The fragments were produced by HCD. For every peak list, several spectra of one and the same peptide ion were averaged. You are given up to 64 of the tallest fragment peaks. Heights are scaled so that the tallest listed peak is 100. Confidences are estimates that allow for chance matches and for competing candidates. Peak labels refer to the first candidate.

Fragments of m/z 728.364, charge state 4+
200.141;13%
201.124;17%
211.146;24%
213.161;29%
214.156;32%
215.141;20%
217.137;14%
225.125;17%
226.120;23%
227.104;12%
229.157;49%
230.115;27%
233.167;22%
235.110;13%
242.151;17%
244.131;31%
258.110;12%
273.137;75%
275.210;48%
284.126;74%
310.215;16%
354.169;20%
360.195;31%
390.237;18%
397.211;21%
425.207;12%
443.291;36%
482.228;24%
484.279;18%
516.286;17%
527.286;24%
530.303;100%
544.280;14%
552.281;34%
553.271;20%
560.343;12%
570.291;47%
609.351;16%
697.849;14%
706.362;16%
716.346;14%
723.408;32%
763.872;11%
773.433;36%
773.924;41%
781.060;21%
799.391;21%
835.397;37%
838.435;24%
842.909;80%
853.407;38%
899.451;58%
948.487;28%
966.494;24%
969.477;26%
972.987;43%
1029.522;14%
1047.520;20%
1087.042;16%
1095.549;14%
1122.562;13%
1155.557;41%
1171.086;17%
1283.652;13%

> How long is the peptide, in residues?
Number of residues: 26.

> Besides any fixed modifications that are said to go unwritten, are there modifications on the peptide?
No modifications to list.

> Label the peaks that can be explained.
{"internal-IS": 201.124, "a2": 214.156, "b2-NH3": 225.125, "internal-GAP": 226.120, "internal-YA": 235.110, "b2": 242.151, "internal-DK": 244.131, "internal-EAG": 258.110, "y2": 275.210, "internal-PAD": 284.126, "b3-NH3": 354.169, "y3": 390.237, "internal-PADL": 397.211, "b4-NH3": 425.207, "b5-NH3": 482.228, "internal-PADLF": 544.280, "b6-H2O": 552.281, "y5": 560.343, "b6": 570.291, "y11-NH3^2+": 697.849, "y11^2+": 706.362, "y6": 723.408, "y12^2+": 763.872, "y20^3+": 781.060, "y13^2+": 799.391, "b9-H2O": 835.397, "y7": 838.435, "y14^2+": 842.909, "b9": 853.407, "y15^2+": 899.451, "b10-H2O": 948.487, "b10": 966.494, "y8": 969.477, "y16^2+": 972.987, "y17^2+": 1029.522, "y18^2+": 1087.042, "b11-H2O": 1095.549, "y19^2+": 1122.562, "y9": 1155.557, "y20^2+": 1171.086, "y10": 1283.652}

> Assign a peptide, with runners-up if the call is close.
QIEAGAPADLFISADQKWMDYAVDKK
Match probability: 0.99

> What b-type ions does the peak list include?
b2, b6, b9 and b10.

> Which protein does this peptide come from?
Molybdate-binding protein ModA (modA, P37329), residues 69 to 94.